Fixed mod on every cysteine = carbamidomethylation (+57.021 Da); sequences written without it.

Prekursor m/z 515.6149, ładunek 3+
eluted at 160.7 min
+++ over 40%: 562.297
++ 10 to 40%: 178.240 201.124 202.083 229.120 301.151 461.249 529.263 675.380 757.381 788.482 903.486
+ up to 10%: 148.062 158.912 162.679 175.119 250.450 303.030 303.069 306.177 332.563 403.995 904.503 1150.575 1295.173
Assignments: 175.119 is y(1) +R, 461.249 is y(4) +SAQ, 562.297 is y(5) +T, 675.380 is y(6) +I, 903.486 is y(8) +DI, 229.120 is b(2) +DL, 529.263 is b(5) +SNV, 757.381 is b(7) +LD, 201.124 is a(2), 202.083 is internal SN, 301.151 is internal SNV
Top hit: DLSNVLDIITSAQR [99%]
Formula: C65H113N19O24
Calculated mass: 1543.8206 Da
Matched intensity: 73%
Bond coverage: 8 of 13
Protein: Cell division cycle protein 73 (cdc-73, Q9N5U5)
Taxon: Caenorhabditis elegans
Precursor neutral mass: 1543.823 Da

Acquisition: Sample source (organism): Caenorhabditis elegans. Experimental condition: material: whole body; genotype: wild type; treatment: Pseudomonas lurida MYb11; time: 12 h post L4 (young adult); medium: peptone-free medium plates. The proteins had been digested by trypsin. Measured on Orbitrap Fusion Lumos (HCD).